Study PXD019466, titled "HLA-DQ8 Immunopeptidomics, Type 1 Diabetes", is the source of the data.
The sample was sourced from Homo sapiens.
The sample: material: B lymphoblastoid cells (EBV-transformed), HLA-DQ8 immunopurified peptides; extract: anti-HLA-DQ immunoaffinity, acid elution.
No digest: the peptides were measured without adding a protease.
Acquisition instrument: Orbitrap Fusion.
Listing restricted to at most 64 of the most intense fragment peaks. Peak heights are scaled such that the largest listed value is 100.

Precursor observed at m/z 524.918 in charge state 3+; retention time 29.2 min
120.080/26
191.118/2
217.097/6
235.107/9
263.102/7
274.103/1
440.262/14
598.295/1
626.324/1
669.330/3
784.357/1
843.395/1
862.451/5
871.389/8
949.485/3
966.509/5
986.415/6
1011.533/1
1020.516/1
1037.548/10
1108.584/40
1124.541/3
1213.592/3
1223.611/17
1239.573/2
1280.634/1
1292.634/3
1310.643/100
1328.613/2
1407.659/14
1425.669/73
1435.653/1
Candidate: FDSDAASPRGEPRAP
Confidence in the match: 99%
Modified residues: none
Monoisotopic mass: 1571.7328 Da
Matched intensity: 89%
From protein: HLA class I histocompatibility antigen, C alpha chain (HLA-C, P10321)
Residues: 60-74
Protein's organism: Homo sapiens
Measured neutral mass: 1571.732 Da
Order taken from the database: S7-R9, G10-E11, P12-P15
Peak labels:
  440.262 y4
  626.324 y6
  966.509 y9
  1037.548 y10
  1108.584 y11
  1223.611 y12
  1310.643 y13
  1425.669 y14
  263.102 b2
  862.451 y8-NH3
  949.485 y9-NH3
  1020.516 y10-NH3
  1292.634 y13-H2O
  1407.659 y14-H2O
  235.107 a2
  274.103 internal SDA
  120.080 immonium F